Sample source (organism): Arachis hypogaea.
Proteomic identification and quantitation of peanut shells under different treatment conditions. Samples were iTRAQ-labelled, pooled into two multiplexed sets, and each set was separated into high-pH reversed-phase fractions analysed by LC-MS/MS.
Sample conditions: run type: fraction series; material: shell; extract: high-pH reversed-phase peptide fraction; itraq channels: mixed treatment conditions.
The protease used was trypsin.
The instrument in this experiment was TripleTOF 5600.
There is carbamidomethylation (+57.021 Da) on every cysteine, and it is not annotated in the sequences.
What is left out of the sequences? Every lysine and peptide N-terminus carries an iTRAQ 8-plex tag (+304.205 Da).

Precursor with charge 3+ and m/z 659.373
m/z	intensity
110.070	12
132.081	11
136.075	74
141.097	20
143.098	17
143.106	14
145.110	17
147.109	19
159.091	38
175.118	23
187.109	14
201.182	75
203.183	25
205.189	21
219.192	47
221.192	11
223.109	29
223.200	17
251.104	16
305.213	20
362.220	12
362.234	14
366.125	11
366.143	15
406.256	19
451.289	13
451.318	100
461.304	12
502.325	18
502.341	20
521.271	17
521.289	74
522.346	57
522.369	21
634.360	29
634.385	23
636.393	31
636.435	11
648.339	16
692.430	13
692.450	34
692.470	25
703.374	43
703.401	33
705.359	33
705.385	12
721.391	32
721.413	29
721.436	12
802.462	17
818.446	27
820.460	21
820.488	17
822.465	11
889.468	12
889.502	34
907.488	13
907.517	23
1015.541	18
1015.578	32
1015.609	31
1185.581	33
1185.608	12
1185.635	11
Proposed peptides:
#1 TDLSVSYDVGLAK (99%)
Calculated monoisotopic mass: 1975.1087 Da
Cleavages seen: 10 of 12
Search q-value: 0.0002
Neutral mass: 1975.097 Da
Fragment assignments:
451.318 → y1
522.346 → y2
692.470 → y4
406.256 → b1
521.289 → b2
634.360 → b3
721.413 → b4
820.460 → b5
907.517 → b6
1185.581 → b8
703.401 → b4-H2O
802.462 → b5-H2O
889.502 → b6-H2O
366.125 → int(SYD)
136.075 → immonium Y
305.213 → intact tag